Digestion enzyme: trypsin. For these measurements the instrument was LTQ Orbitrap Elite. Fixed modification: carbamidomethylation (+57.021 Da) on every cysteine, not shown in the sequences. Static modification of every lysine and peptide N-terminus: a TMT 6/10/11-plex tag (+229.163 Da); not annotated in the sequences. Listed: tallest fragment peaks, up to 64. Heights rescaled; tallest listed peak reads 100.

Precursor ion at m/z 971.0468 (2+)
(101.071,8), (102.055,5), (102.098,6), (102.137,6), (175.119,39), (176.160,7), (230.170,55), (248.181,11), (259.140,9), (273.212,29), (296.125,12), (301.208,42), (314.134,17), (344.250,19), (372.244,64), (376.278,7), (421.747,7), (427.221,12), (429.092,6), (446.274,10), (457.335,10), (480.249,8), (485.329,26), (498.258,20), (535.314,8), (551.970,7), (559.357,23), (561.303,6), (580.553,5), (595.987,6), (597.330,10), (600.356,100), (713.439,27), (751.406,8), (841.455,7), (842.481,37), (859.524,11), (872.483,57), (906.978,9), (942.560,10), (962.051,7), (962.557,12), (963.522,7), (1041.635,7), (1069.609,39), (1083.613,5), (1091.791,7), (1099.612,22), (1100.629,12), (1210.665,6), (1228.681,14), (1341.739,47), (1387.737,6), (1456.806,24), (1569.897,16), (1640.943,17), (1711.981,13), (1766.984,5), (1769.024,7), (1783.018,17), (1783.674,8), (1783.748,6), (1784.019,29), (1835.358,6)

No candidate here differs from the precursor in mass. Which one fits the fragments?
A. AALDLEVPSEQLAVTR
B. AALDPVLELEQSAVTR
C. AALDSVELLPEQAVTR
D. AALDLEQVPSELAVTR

Result: D, AALDLEQVPSELAVTR. How many b and y ions match? 12 for A, 8 for B, 8 for C and 14 for D.

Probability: 99%
Peak identities: 175.119 y1 | 446.274 y4 | 559.357 y5 | 872.483 y8 | 1099.612 y10 | 1341.739 y12 | 301.208 b1 | 372.244 b2 | 485.329 b3 | 600.356 b4 | 713.439 b5 | 842.481 b6 | 1069.609 b8 | 1766.984 b15 | 259.140 y2-NH3 | 273.212 a1 | 344.250 a2 | 457.335 a3 | 296.125 internal-PSE-H2O | 314.134 internal-PSE | 427.221 internal-PSEL | 498.258 internal-PSELA | 101.071 imm. Q | 102.055 imm. E | 230.170 cleaved tag